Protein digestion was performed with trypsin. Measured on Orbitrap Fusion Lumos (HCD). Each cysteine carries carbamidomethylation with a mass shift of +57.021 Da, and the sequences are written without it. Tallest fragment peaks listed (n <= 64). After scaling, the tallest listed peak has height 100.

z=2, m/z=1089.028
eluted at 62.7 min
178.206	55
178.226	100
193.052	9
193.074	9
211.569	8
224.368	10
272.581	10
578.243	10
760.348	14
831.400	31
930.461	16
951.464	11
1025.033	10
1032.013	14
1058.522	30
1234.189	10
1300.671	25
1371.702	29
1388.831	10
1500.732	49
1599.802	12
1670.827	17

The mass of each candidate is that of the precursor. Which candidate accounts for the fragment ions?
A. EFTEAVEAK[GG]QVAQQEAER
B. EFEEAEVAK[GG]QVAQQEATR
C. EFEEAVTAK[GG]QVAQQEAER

Candidate A, EFTEAVEAK[GG]QVAQQEAER. Compare the matched b and y ions: 10 for A, 1 for B and 6 for C.

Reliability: almost certain
Annotated peaks: 1500.732 -> y12, 831.400 -> y7, 1058.522 -> y9, 1371.702 -> y11, 1300.671 -> y10, 1670.827 -> y14, 930.461 -> y8, 760.348 -> y6, 1599.802 -> y13, 578.243 -> b5